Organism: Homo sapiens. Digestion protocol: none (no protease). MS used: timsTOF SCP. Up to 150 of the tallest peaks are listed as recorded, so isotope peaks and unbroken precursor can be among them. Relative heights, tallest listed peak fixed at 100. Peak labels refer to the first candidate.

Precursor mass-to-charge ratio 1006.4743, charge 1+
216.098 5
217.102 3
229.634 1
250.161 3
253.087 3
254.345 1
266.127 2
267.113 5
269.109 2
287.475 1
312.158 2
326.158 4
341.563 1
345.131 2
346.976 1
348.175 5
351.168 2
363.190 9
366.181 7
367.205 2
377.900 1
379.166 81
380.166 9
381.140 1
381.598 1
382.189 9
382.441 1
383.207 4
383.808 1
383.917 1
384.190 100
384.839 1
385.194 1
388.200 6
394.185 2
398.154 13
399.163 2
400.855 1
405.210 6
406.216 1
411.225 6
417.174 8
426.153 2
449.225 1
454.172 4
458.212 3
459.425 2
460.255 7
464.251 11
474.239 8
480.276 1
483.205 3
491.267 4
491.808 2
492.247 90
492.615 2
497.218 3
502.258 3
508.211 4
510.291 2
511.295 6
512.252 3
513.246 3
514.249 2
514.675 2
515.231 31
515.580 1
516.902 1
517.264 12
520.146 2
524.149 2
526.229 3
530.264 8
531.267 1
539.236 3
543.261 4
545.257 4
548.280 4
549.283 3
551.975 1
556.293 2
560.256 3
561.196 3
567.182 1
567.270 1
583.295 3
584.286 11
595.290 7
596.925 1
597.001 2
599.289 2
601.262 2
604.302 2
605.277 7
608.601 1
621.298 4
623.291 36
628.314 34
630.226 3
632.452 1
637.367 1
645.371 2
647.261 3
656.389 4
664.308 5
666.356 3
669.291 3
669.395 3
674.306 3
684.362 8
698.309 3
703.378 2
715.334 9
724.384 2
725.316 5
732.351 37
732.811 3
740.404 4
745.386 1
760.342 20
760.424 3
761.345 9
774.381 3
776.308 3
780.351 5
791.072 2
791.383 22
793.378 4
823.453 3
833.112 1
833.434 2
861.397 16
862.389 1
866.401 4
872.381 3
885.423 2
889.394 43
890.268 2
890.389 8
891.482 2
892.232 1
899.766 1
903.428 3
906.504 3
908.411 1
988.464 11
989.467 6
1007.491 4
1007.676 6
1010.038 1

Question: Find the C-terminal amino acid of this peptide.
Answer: Valine, written V.

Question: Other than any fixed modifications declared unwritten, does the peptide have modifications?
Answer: No, nothing to report.

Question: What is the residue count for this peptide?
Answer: Its length is 8 residues.

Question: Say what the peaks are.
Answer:
384.19,y3
515.23,y4
628.31,y5
791.38,y6
216.10,b2
379.17,b3
492.25,b4
623.29,b5
760.34,b6
889.39,b7
366.18,y3-H2O
497.22,y4-H2O
474.24,b4-H2O
605.28,b5-H2O
872.38,b7-NH3
351.17,a3
464.25,a4
595.29,a5
732.35,a6
861.40,a7
988.46,precursor-H2O
267.11,int(HE)
269.11,int(MH)
382.19,int(LMH)
398.15,int(MHE)
405.21,int(QYL)
545.26,int(YLMH)
380.17,b3 M+1
385.19,y3 M+1
399.16,int(MHE) M+1
406.22,int(QYL) M+1
761.35,b6 M+1
862.39,a7 M+1
890.39,b7 M+1
989.47,precursor-H2O M+1

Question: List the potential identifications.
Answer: SQYLMHEV [99%]

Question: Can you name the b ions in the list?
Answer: b2, b3, b4, b5, b6 and b7.

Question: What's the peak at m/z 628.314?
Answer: The ion y5 accounts for m/z 628.314: the last 5 residues (LMHEV), charge 1+.

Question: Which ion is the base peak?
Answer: That peak, m/z 384.190, is y3: the last 3 residues (HEV), charge 1+.

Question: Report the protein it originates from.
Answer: Constitutive coactivator of PPAR-gamma-like protein 1 (FAM120A, Q9NZB2), residues 215 to 222.